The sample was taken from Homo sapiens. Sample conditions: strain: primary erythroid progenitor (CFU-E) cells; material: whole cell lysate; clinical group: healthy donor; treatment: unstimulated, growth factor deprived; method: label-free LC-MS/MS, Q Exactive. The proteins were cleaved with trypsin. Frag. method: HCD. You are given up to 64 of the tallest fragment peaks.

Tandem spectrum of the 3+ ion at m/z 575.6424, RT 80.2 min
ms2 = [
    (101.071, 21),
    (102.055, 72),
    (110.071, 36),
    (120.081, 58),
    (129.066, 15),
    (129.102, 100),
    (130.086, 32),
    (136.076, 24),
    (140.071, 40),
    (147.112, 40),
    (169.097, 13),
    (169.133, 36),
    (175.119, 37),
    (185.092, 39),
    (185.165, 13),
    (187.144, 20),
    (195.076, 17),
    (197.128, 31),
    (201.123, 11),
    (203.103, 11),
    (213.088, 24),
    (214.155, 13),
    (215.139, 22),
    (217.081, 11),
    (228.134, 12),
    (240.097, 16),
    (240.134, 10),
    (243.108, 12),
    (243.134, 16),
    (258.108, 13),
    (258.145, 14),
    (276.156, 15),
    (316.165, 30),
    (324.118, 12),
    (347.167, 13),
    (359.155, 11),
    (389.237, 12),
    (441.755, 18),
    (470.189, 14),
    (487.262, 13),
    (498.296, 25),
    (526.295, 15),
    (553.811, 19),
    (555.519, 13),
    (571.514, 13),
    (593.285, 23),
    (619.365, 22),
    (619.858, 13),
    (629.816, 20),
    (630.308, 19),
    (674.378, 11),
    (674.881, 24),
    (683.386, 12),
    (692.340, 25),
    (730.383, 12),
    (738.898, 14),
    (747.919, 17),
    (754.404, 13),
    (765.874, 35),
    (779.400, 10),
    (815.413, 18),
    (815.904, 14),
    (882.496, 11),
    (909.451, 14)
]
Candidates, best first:
* ETEQLEIKEVHIEK (prob. 99%)
Formula: C75H125N19O27 | Monoisotopic mass: 1723.8992 Da | Explained intensity: 44% | Taxon: Homo sapiens | Measured neutral mass: 1723.905 Da
Assigned peaks: y1 at 147.112 | y2 at 276.156 | y3 at 389.237 | y4 at 526.295 | y6 at 754.404 | y7 at 882.496 | y7^2 at 441.755 | y8^2 at 498.296 | y10^2 at 619.365 | y11^2 at 683.386 | y12^2 at 747.919 | y1-H2O at 129.102 | y1-NH3 at 130.086 | y2-H2O at 258.145 | y9-H2O^2 at 553.811 | y11-H2O^2 at 674.378 | y11-NH3^2 at 674.881 | y12-H2O^2 at 738.898 | b2-H2O at 213.088 | b4-H2O at 470.189 | a1 at 102.055 | a2 at 203.103 | int TEQ at 359.155 | Imm-Q at 101.071 | Imm-H at 110.071